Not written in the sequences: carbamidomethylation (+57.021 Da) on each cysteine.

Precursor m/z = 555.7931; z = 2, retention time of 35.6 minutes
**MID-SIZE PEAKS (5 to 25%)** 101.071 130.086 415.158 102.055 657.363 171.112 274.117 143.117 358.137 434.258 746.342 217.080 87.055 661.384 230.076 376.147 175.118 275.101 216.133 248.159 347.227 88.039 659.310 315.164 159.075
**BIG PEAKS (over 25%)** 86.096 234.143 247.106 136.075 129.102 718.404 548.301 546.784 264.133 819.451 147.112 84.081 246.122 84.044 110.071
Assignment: QYTGINSISK - firm, 99%
PTMs: none
Elemental formula: C48H79N13O17
Explained intensity: 76%
Cleavages seen: 8 of 9
Order not shown by the fragments: Q1-Y2
Peak labels: 147.112 is y1 +K, 234.143 is y2 +S, 347.227 is y3 +I, 434.258 is y4 +S, 548.301 is y5 +N, 661.384 is y6 +I, 718.404 is y7 +G, 819.451 is y8 +T, 129.102 is y1-H2O, 130.086 is y1-NH3, 216.133 is y2-H2O, 274.117 is b2-H2O, 275.101 is b2-NH3, 376.147 is b3-NH3, 659.310 is b6-H2O, 746.342 is b7-H2O, 101.071 is a1, 264.133 is a2, 546.784 is p-H2O^2, 143.117 is internal GI-CO, 159.075 is internal TG, 171.112 is internal GI, 315.164 is internal INS, 84.044 is imm Q-NH3, 84.081 is imm K-NH3, 86.096 is imm L/I, 87.055 is imm N, 136.075 is imm Y

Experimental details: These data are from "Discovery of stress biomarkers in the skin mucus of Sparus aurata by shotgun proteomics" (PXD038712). The sample material stems from Sparus aurata. Sample details: material: skin mucus; treatment: hypoxia. Proteolytic enzyme: trypsin. Acquisition instrument: Q Exactive.